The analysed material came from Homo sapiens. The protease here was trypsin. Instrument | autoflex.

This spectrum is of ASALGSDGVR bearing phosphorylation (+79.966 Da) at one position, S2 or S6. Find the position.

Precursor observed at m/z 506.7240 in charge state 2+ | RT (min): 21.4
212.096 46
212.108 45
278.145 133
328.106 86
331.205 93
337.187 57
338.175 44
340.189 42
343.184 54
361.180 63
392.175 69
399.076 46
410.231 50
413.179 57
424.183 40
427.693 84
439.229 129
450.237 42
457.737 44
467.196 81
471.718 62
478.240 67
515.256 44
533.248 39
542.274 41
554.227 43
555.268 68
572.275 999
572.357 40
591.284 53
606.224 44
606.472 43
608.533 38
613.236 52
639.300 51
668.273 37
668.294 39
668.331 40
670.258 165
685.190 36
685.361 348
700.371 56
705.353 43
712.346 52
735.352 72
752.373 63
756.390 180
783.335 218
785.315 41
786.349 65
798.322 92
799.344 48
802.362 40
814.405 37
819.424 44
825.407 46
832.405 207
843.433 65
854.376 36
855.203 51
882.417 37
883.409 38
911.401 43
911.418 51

The site is S6, and the peptide is written ASALGS(+79.97)DGVR. Supporting ion data: y8 2+ at 427.693, y6 at 670.258 and y7 at 783.335. Fit: S6, not S2.

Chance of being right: 0.99
Fragment annotation: 331.205 = y3, 343.184 = y7-H3PO4 2+, 392.175 = y7 2+, 427.693 = y8 2+, 457.737 = parent-H3PO4 2+, 515.256 = y5-H3PO4, 572.275 = y6-H3PO4, 613.236 = y5, 670.258 = y6, 685.361 = y7-H3PO4, 756.390 = y8-H3PO4, 783.335 = y7, 843.433 = y9-H3PO4, 854.376 = y8